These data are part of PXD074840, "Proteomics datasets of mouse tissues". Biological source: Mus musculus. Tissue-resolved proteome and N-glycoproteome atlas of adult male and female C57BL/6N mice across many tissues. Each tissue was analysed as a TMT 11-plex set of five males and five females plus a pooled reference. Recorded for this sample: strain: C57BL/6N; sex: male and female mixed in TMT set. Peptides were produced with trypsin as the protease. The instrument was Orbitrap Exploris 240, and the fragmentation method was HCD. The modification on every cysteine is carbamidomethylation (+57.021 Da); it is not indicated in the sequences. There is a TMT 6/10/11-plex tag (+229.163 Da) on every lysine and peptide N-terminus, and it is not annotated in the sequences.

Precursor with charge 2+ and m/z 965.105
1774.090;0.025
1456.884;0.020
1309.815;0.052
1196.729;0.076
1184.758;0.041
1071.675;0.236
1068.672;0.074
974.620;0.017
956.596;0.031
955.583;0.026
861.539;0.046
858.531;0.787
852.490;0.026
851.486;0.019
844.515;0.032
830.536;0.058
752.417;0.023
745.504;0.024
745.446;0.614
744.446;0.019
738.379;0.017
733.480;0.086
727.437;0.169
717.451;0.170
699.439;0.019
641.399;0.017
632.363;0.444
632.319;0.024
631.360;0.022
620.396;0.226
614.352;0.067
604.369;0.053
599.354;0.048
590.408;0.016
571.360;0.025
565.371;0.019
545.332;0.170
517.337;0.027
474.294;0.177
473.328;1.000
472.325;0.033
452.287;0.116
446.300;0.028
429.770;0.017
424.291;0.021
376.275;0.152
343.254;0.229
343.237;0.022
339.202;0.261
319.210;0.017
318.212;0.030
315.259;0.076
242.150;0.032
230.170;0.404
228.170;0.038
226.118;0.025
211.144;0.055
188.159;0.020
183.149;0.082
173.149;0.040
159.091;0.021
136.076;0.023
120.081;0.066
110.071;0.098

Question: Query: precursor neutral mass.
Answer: A neutral mass of 1928.195 Da follows from (m/z − 1.00728) × 2.

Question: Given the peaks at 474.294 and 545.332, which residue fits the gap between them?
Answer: Here the gap is 71.038, a match for alanine (A) with its residue mass of 71.037.

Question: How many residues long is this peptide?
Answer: Number of residues: 13.

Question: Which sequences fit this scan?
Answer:
- LMASLLPIQLFPK: almost certain

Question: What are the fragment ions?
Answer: 120.08 immonium F, 183.15 int. LP-CO, 211.14 int. LP, 230.17 tag ion, 242.15 int. IQ, 315.26 a1+, 339.20 int. PIQ, 343.25 b1+, 376.28 y1+, 446.30 a2+, 452.29 int. LPIQ, 473.33 y2+, 474.29 b2+, 517.34 a3+, 545.33 b3+, 599.35 int. PIQLF, 604.37 a4+, 614.35 b4-H2O+, 620.40 y3+, 632.36 b4+, 717.45 a5+, 727.44 b5-H2O+, 733.48 y4+, 745.45 b5+, 830.54 a6+, 844.52 y5-NH3+, 858.53 b6+, 861.54 y5+, 955.58 b7+, 956.60 precursor-NH3++, 974.62 y6+, 1068.67 b8+, 1071.68 y7+, 1184.76 y8+, 1196.73 b9+, 1309.82 b10+, 1456.88 b11+

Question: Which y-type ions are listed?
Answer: y1, y2, y3, y4, y5, y6, y7 and y8.

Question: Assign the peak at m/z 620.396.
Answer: That peak, m/z 620.396, is y3+: the last 3 residues (FPK), charge 1+.

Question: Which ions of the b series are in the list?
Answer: b1, b2, b3, b4, b5, b6, b7, b8, b9, b10 and b11.

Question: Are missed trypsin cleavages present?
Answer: Zero missed sites.